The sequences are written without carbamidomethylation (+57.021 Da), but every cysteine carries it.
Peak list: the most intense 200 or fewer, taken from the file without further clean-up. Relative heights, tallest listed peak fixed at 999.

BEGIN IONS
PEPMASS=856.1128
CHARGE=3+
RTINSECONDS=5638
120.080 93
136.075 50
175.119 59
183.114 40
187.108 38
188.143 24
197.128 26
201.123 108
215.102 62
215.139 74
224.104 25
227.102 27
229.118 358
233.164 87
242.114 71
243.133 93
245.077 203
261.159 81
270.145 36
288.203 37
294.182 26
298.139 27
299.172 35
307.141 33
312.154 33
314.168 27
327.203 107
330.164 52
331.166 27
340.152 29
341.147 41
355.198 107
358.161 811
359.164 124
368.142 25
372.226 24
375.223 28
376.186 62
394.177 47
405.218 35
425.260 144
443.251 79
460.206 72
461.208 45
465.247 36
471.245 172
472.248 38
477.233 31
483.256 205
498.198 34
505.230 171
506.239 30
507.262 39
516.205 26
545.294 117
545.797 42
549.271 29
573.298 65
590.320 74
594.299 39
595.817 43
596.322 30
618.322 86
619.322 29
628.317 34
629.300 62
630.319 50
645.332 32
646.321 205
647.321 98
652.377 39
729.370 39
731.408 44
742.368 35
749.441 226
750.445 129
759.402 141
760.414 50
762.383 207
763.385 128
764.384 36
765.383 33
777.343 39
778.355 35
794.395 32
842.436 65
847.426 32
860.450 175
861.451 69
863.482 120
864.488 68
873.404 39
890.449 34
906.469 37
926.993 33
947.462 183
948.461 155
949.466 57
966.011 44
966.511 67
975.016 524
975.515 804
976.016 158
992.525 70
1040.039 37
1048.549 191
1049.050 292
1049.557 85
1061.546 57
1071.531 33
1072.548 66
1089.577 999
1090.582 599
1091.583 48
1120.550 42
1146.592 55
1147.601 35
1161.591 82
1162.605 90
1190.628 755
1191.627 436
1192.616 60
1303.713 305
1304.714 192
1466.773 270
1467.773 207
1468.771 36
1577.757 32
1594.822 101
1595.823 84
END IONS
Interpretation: IDELFPSGLQYITPENPQVHLR, probability 0.99
Chemical formula: C117H180N30O35 | Calculated mass: 2565.3227 Da | Precursor error: -2.4 ppm | Backbone bonds with an ion: 15 of 21 | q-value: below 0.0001 | Source protein: poly(ADP-ribose) glycohydrolase (TGME49_280380, A0A125YTH0) | Protein positions: 132-153 | Precursor neutral mass: 2565.317 Da
Annotation:
175.119,y1
288.203,y2
425.260,y3
749.441,y6
375.223,y6^2
863.482,y7
992.525,y8
1089.577,y9
545.294,y9^2
1190.628,y10
595.817,y10^2
1303.713,y11
1466.773,y12
1594.822,y13
975.016,y17^2
1048.549,y18^2
229.118,b2
358.161,b3
471.245,b4
1072.548,y9-17
966.011,y17-18^2
966.511,y17-17^2
1040.039,y18-17^2
340.152,b3-18
201.123,a2
330.164,a3
443.251,a4
197.128,int. IT-18
215.139,int. IT
224.104,int. PSG-18
227.102,int. PE
233.164,int. LF-28
242.114,int. PSG
243.133,int. EL
245.077,int. DE
261.159,int. LF
299.172,int. GLQ
341.147,int. PEN
355.198,int. PSGL
483.256,int. PSGLQ
505.230,int. DELF
646.321,int. PSGLQY
120.080,Imm-F
136.075,Imm-Y
359.164,b3+i
472.248,b4+i
506.239,int. DELF+i
545.797,y9^2+i
596.322,y10^2+i
647.321,int. PSGLQY+i
750.445,y6+i
864.488,y7+i
975.515,y17^2+i
976.016,y17^2+2i
1049.050,y18^2+i
1049.557,y18^2+2i
1090.582,y9+i
1091.583,y9+2i
1191.627,y10+i
1304.714,y11+i
1467.773,y12+i
1468.771,y12+2i
1595.823,y13+i

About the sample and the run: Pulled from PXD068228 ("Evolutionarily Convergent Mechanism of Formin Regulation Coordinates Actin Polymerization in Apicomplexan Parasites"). The sample was prepared from Toxoplasma gondii ME49. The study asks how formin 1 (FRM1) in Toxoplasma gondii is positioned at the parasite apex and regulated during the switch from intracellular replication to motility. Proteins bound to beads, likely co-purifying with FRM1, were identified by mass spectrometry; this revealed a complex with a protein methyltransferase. enzyme=trypsin. MS instrument: Orbitrap Eclipse.